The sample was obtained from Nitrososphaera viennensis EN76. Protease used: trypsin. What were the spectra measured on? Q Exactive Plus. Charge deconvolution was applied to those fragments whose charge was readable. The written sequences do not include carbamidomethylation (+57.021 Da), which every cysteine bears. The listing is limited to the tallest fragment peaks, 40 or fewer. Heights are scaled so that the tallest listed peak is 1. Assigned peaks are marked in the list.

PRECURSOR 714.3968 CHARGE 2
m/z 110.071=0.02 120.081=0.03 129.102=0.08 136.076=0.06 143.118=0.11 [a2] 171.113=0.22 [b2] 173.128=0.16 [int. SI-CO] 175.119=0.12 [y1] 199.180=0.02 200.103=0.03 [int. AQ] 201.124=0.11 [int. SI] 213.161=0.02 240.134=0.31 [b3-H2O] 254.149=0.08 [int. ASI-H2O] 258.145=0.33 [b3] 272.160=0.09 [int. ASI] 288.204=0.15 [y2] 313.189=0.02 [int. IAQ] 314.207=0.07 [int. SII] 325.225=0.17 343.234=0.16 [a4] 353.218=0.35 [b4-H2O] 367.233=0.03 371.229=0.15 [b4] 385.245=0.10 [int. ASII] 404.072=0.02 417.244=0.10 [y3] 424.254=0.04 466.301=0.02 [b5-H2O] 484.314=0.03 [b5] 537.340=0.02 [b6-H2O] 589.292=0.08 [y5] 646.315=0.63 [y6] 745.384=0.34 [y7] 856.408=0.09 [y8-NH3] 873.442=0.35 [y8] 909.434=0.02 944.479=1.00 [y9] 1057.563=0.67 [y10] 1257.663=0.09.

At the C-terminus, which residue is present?
R, arginine.

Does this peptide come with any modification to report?
No, there is none to report.

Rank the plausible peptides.
VASIIAQVGGDEIR, 0.99

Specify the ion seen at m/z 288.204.
The signal at m/z 288.204 is annotated y2: the last 2 residues (IR), charge 1+.

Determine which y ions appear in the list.
y1, y2, y3, y5, y6, y7, y8, y9 and y10.